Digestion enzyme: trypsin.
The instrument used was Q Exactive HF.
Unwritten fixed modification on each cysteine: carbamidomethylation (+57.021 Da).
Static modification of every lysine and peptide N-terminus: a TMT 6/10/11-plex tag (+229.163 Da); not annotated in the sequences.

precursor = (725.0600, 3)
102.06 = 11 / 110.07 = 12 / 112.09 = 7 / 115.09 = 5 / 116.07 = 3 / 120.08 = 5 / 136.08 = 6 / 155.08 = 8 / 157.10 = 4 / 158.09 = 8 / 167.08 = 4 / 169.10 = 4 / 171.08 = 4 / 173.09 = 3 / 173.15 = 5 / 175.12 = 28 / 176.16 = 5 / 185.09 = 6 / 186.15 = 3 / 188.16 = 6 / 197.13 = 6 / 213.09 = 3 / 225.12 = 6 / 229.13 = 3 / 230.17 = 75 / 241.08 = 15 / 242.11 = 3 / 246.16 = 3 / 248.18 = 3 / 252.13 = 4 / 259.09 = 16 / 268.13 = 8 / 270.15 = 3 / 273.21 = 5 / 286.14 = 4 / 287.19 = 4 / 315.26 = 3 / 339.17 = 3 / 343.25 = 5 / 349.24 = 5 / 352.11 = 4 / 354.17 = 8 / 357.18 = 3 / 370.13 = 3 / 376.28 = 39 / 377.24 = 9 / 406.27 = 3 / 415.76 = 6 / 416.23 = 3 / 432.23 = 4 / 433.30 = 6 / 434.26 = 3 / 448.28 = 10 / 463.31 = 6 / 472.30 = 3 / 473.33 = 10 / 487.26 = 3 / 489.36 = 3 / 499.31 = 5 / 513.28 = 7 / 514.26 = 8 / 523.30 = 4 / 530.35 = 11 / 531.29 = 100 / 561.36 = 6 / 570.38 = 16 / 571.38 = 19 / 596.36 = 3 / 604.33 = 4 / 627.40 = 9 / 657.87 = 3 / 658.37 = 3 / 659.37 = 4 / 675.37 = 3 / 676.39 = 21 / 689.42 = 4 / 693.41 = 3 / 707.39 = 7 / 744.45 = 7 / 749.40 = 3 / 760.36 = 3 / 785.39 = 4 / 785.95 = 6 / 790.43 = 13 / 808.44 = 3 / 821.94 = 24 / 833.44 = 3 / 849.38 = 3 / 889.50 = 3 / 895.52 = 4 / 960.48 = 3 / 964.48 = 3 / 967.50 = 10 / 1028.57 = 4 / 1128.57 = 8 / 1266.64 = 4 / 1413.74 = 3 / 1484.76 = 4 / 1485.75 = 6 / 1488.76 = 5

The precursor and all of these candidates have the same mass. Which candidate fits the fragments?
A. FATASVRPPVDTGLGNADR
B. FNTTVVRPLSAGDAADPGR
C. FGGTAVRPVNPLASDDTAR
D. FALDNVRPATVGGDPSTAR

Candidate D, FALDNVRPATVGGDPSTAR.

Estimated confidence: 99%
Fragment ions:
- imm(R-NH3), 112.09
- imm(F), 120.08
- y1-NH3+, 158.09
- y1+, 175.12
- y2-NH3+, 229.13
- tag ion, 230.17
- y2+, 246.16
- int PAT-H2O, 252.13
- int PST-H2O, 268.13
- int PAT, 270.15
- int PST, 286.14
- a1+, 349.24
- int PSTA, 357.18
- b1+, 377.24
- b2+, 448.28
- y5-H2O+, 513.28
- y5-NH3+, 514.26
- b7++, 523.30
- y5+, 531.29
- b3+, 561.36
- b10++, 657.87
- b4+, 676.39
- y15++, 749.40
- y8+, 760.36
- b5+, 790.43
- b14++, 821.94
- b6+, 889.50
- y10+, 960.48
- b7-NH3+, 1028.57
- y12+, 1128.57